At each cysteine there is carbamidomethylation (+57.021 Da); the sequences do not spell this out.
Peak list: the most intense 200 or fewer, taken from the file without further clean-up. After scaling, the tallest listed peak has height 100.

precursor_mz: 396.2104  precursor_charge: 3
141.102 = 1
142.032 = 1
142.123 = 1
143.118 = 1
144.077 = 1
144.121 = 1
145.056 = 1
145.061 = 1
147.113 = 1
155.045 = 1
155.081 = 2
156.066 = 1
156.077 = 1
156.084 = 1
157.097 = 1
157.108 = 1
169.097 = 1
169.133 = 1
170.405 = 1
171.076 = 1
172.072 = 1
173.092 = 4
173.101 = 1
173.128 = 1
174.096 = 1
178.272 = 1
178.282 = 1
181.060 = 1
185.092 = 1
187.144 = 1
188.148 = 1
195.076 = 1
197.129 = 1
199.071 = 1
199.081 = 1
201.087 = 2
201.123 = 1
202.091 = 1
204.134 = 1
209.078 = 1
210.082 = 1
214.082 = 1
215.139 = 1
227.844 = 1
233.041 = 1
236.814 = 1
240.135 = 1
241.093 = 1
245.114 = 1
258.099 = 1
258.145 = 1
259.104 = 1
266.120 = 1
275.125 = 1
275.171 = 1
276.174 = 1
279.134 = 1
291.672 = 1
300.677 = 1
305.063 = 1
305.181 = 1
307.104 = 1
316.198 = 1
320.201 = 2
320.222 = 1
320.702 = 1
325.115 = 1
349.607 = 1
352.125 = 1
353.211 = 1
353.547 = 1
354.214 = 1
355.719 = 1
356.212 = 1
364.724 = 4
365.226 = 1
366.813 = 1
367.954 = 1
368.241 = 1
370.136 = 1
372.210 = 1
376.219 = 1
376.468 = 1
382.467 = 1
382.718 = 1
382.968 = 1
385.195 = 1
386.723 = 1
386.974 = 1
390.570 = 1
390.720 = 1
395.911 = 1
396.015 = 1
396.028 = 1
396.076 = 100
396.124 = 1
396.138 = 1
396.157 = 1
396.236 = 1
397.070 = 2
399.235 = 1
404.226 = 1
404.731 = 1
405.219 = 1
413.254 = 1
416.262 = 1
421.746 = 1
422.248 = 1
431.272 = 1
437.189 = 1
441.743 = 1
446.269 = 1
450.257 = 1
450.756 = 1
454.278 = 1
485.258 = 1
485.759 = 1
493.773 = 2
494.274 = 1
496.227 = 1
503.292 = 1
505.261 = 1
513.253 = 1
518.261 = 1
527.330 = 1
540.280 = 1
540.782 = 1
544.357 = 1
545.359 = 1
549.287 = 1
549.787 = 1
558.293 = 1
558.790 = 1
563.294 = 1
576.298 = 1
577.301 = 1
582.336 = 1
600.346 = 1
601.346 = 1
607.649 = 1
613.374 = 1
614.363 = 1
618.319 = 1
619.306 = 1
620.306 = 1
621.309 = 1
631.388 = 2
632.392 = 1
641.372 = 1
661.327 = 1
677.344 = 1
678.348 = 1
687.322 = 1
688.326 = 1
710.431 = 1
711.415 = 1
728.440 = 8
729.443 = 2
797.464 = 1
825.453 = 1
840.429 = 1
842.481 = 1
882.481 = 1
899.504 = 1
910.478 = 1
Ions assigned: int GN-CO (144.077) | int SG (145.061) | y1 (147.113) | int PS-CO (157.097) | int GN (172.072) | a2 (173.092) | int SI-CO (173.128) | a2 M+1 (174.096) | int PS (185.092) | b2 (201.087) | int SI (201.123) | b2 M+1 (202.091) | int SGN-H2O (241.093) | y2-NH3 (258.145) | int SGN (259.104) | y2 (275.171) | y5^2+ (316.198) | y6-H2O^2+ (355.719) | y6-NH3^2+ (356.212) | y6^2+ (364.724) | y6^2+ M+1 (365.226) | y7^2+ (421.746) | y7^2+ M+1 (422.248) | y3 (431.272) | y8-NH3^2+ (441.743) | y8^2+ (450.257) | y8^2+ M+1 (450.756) | int PSIR (454.278) | y9-NH3^2+ (485.258) | y9-NH3^2+ M+1 (485.759) | y9^2+ (493.773) | y9^2+ M+1 (494.274) | y4-NH3 (527.330) | y4 (544.357) | y4 M+1 (545.359) | y10-H2O^2+ (549.287) | y10-H2O^2+ M+1 (549.787) | y10^2+ (558.293) | y10^2+ M+1 (558.790) | int PSIRQ (582.336) | y5-H2O (613.374) | y5-NH3 (614.363) | y5 (631.388) | y5 M+1 (632.392) | y6-H2O (710.431) | y6-NH3 (711.415) | y6 (728.440) | y6 M+1 (729.443) | y7-NH3 (825.453) | y7 (842.481) | y8-NH3 (882.481) | y8 (899.504)
Proposed sequence: AESGNPSIRQK (confidence 0.99)
Mods: none
Elemental formula: C48H83N17O18
Monoisotopic mass: 1185.6102 Da
Intensity explained: 21%
Bonds covered: 10 of 10
Protein match: Centrosomal protein of 162 kDa (CEP162, Q5TB80)
Position in protein: 898-908
Species: Homo sapiens
Measured neutral mass: 1185.609 Da

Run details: Species in the dataset: Homo sapiens and Mus musculus. Experimental condition: genotype: JMJD5 catalytically dead mutant. Cleavage enzyme: trypsin. How were the spectra acquired? On Orbitrap Fusion Lumos, using HCD.